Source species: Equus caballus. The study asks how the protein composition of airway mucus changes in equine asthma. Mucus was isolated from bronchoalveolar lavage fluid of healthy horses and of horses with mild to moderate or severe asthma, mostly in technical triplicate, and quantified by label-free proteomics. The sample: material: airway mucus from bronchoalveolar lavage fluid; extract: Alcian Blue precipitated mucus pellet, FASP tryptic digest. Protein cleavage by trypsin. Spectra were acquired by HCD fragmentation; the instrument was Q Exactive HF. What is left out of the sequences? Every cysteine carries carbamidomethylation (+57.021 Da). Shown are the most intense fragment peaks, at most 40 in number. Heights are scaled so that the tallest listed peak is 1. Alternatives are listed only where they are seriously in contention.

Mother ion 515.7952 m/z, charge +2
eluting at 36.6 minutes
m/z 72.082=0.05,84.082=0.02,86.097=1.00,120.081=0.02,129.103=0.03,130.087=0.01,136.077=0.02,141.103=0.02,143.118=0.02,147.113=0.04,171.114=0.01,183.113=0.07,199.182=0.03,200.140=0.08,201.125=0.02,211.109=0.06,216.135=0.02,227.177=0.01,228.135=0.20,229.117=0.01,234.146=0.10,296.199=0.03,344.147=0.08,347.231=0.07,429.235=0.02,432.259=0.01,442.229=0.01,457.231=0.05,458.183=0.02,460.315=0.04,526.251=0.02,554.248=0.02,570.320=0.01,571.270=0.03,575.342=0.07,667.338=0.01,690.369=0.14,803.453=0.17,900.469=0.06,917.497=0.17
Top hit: INIDDLLSK (confident, 99%)
Modified residues: none
Molecular formula: C45H79N11O16
Mass error: +5.1 ppm
Share of listed intensity explained: 92%
Cleavages seen: 8 of 8
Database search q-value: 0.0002
Residues the ladder does not order: none
Ions assigned:
147.11: y1
234.15: y2
347.23: y3
460.32: y4
575.34: y5
690.37: y6
803.45: y7
917.50: y8
228.14: b2
571.27: b5
129.10: y1-H2O
130.09: y1-NH3
216.14: y2-H2O
900.47: y8-NH3
211.11: b2-NH3
554.25: b5-NH3
667.34: b6-NH3
200.14: a2
183.11: internal-LS-H2O
199.18: internal-LL-CO
201.13: internal-LS
227.18: internal-LL
229.12: internal-ID
344.15: internal-IDD
429.24: internal-DLLS
457.23: internal-IDDL
84.08: imm(K-NH3)
86.10: imm(L/I)